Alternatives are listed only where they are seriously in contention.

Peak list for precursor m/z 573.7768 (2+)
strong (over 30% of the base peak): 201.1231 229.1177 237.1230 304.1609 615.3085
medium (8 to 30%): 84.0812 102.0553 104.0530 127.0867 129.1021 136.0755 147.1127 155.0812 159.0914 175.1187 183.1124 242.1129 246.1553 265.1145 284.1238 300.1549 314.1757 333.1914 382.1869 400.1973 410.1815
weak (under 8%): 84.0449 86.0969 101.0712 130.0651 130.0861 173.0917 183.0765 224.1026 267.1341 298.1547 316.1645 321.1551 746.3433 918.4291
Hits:
* VEATMPVDER: near certain
Modified residues: none | Mass error: +0.3 ppm | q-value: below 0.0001 | Protein's organism: Priestia megaterium | Observed mass: 1145.539 Da
Identified fragments: Imm-E-H2O 84.0449; Imm-E 102.0553; Imm-M 104.0530; int(AT-H2O) 155.0812; int(AT) 173.0917; y1 175.1187; a2 201.1231; b2 229.1177; b3 300.1549; y2 304.1609; y5 615.3085; y6 746.3433; y8 918.4291

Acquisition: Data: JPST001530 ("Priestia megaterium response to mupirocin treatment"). The sample was obtained from Priestia megaterium NBRC 15308 = ATCC 14581. The sample: strain: NBRC 15308 (ATCC 14581). For digestion, trypsin was used. The instrument in this experiment was Q Exactive.